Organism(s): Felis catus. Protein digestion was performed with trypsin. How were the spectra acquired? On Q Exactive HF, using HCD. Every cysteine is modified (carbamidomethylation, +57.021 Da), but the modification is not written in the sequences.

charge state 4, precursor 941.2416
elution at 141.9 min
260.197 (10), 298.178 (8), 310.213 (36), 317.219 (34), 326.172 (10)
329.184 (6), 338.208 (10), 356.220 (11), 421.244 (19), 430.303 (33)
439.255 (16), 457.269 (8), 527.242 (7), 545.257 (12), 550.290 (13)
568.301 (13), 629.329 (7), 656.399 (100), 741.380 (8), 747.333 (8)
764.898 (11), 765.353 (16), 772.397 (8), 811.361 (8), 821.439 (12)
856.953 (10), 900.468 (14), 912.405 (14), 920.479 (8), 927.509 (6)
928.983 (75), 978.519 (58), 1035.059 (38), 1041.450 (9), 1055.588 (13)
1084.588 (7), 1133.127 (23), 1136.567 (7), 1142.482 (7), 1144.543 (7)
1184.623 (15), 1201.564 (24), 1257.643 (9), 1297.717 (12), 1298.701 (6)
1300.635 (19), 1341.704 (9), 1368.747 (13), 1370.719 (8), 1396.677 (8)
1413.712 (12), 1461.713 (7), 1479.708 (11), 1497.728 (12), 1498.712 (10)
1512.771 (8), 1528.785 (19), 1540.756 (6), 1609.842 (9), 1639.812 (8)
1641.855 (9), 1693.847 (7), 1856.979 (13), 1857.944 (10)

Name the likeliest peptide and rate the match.
ELLTEFGYKGEETPVIVGSALCALEQRDPELGLK (secure, 99%)

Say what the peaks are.
656.399: y6; 928.983: y17^2; 978.519: y18^2; 1035.059: y19^2; 310.213: internal PVI; 317.219: y3; 430.303: y4; 1133.127: y21^2; 1528.785: y13; 439.255: b4-18; 1184.623: y10; 900.468: y16^2; 568.301: b5-18; 1055.588: y9; 1856.979: y17; 1368.747: y12; 821.439: y14^2; 1297.717: y11; 1497.728: b13; 1479.708: b13-18; 356.220: b3; 764.898: y13^2; 260.197: y2; 856.953: y15^2; 338.208: b3-18; 1641.855: y14; 1396.677: b12; 457.269: b4; 772.397: b7-18; 298.178: internal TPV; 920.479: y17-17^2; 1084.588: y20^2; 1693.847: b15; 329.184: internal GSAL; 927.509: y8

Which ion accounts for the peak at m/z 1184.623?
The ion observed at m/z 1184.623 is y10. It represents the last 10 residues (EQRDPELGLK), charge 1+.

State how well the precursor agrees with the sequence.
The mass error is +3.7 ppm, as the calculated m/z is 941.2381.